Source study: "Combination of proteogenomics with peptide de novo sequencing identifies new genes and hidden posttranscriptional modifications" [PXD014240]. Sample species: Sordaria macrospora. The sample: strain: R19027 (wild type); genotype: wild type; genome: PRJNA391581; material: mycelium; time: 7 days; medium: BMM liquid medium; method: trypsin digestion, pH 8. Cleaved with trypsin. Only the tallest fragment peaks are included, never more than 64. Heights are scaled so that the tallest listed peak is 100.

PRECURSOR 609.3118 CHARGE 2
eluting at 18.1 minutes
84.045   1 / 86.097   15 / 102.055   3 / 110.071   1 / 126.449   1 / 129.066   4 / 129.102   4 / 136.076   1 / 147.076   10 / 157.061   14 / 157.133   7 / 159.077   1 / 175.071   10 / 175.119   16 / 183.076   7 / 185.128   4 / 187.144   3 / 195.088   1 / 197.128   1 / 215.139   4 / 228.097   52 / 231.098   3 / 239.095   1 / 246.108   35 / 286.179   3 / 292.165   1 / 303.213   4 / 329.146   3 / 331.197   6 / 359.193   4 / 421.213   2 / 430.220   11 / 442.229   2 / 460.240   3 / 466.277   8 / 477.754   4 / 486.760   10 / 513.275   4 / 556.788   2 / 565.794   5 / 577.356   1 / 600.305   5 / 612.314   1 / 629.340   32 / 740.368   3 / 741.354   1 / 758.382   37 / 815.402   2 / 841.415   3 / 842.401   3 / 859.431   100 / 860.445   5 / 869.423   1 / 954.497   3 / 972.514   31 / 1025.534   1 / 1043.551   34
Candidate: SSALTEYYKR
Certainty: confident
Other candidates: none close
Mods: none
Calculated monoisotopic mass: 1216.6088 Da
Precursor mass error: +0.2 ppm
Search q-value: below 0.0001
Protein's organism: Sordaria macrospora
Measured neutral mass: 1216.609 Da
Residues whose order the peaks leave open: none
Ion assignments:
mz,ion
84.045,immonium E-H2O
86.097,immonium L/I
102.055,immonium E
136.076,immonium Y
147.076,a2
157.061,b2-H2O
157.133,int. AL-CO
159.077,int. SA
175.071,b2
175.119,y1
185.128,int. AL
187.144,int. LT-CO
197.128,int. LT-H2O
215.139,int. LT
228.097,b3-H2O
231.098,int. TE
246.108,b3
292.165,int. YK
303.213,y2
331.197,a4
359.193,b4
421.213,y6-H2O²⁺
430.220,y6²⁺
442.229,b5-H2O
460.240,b5
466.277,y3
477.754,y7-H2O²⁺
486.760,y7²⁺
513.275,y8-H2O²⁺
556.788,y9-H2O²⁺
565.794,y9²⁺
600.305,prec-H2O²⁺
612.314,y4-NH3
629.340,y4
740.368,y5-H2O
741.354,y5-NH3
758.382,y5
841.415,y6-H2O
842.401,y6-NH3
859.431,y6
954.497,y7-H2O
972.514,y7
1025.534,y8-H2O
1043.551,y8